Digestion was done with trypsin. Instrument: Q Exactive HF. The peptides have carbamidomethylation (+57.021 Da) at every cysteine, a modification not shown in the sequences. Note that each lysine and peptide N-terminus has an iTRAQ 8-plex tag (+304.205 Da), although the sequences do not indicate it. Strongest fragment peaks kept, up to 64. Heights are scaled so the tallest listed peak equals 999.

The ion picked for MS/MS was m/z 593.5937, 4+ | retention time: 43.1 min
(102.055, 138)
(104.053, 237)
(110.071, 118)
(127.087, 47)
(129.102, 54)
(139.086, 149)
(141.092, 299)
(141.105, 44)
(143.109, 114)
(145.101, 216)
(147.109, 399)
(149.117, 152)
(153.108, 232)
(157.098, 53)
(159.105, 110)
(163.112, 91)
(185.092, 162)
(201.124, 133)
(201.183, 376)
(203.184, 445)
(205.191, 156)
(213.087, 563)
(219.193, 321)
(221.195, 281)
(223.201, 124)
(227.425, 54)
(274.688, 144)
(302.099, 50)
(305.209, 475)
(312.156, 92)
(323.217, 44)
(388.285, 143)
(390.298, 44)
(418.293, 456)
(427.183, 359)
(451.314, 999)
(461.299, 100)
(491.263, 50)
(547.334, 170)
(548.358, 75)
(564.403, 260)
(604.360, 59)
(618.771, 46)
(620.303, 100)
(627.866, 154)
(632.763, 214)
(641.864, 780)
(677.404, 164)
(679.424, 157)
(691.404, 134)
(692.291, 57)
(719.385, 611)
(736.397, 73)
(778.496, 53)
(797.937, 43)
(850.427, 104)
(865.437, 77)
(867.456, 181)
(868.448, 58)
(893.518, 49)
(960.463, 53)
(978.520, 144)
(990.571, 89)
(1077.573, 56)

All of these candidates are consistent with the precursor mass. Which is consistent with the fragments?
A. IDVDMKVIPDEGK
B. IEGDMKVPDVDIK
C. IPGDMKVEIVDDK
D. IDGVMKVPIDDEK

Option B, IEGDMKVPDVDIK. A count of matched b and y ions gives 2 for A, 13 for B, 3 for C and 2 for D.

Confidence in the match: 99%
Peak identities: {"y1": 451.31, "y2": 564.40, "y3": 679.42, "y4": 778.50, "y5": 893.52, "y6": 990.57, "b1": 418.29, "b2": 547.33, "b3": 604.36, "b4": 719.39, "b5": 850.43, "b6++": 641.86, "b7++": 691.40, "a1": 390.30, "int EGD": 302.10, "int VPD": 312.16, "int PDVD": 427.18, "int GDMK": 736.40, "imm E": 102.06, "imm M": 104.05, "whole tag": 305.21}